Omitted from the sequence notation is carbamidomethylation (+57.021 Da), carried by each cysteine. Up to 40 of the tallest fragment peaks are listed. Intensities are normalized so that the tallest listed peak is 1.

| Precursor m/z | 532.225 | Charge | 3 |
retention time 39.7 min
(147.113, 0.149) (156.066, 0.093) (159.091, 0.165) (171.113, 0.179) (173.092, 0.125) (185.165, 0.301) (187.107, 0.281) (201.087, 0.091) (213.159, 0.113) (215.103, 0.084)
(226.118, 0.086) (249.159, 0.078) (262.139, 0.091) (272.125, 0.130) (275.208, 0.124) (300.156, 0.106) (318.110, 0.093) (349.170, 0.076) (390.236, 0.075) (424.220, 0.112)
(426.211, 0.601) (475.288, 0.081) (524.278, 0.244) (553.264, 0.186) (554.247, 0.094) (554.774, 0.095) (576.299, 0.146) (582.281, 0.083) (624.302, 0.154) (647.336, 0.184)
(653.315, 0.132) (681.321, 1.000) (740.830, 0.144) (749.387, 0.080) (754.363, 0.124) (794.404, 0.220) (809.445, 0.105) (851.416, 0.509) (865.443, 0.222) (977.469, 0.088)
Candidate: DVM[Oxidation]EGVTADDHMMK - 20%; or DVMEGVTADDHM[Oxidation]MK - 20%; or DVMEGVTADDHMM[Oxidation]K - 15%
Measured neutral mass: 1593.653 Da
Fragment matches under the best match:
147.113 → y1+
187.107 → a2+
215.103 → b2+
Another precursor seems to contribute: IVPTVYEDK [z=2] - b2+ 213.159, y2+ 262.139, y4+ 554.247, y5+ 653.315, y6+ 754.363, y7+ 851.416

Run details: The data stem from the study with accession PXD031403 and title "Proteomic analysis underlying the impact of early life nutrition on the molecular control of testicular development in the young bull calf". The sample material stems from Bos taurus. Experimental condition: material: testes parenchyma. The protease here was trypsin. The instrument in this experiment was Q Exactive; ions were fragmented by HCD.